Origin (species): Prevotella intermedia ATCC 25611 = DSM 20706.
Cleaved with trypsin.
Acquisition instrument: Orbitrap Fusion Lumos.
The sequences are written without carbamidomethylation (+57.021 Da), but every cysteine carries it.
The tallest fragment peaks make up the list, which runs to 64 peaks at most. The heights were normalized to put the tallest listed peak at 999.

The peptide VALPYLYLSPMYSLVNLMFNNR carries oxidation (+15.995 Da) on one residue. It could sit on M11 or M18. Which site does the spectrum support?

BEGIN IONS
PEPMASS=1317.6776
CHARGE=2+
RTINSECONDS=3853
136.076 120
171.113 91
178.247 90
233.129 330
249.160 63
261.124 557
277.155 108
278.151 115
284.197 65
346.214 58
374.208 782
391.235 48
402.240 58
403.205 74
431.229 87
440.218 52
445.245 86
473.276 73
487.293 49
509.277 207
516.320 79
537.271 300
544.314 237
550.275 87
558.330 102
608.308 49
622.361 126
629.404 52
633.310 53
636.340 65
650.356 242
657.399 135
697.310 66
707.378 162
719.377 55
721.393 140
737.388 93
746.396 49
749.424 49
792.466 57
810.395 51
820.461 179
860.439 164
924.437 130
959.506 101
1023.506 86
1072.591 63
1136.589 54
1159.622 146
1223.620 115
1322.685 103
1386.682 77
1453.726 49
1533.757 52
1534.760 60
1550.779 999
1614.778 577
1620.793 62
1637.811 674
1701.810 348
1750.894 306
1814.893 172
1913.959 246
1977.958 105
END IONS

The site is M18, and the peptide is written VALPYLYLSPMYSLVNLM(ox)FNNR. Compatible with y7 at 924.437, y8 at 1023.506 and y11 at 1386.682: M18. Not compatible: M11.

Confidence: near certain, 99%
Interpreted peaks: immonium Y 136.076, b2 171.113, b3 284.197, int(LPY) 374.208, y3 403.205, int(YLY) 440.218, int(ALPY) 445.245, int(LPYL) 487.293, a5 516.320, int(PYLY) 537.271, b5 544.314, y4 550.275, a6 629.404, y5-CH4SO 633.310, int(PYLYL) 650.356, b6 657.399, y5 697.310, int(PYLYLS) 737.388, y6-CH4SO 746.396, a7 792.466, y6 810.395, b7 820.461, y7-CH4SO 860.439, y7 924.437, y8-CH4SO 959.506, y8 1023.506, y9-CH4SO 1072.591, y9 1136.589, y10-CH4SO 1159.622, y10 1223.620, y11-CH4SO 1322.685, y11 1386.682, y12-CH4SO 1453.726, y13-CH4SO 1550.779, y13 1614.778, y14-CH4SO 1637.811, y14 1701.810, y15-CH4SO 1750.894, y15 1814.893, y16-CH4SO 1913.959, y16 1977.958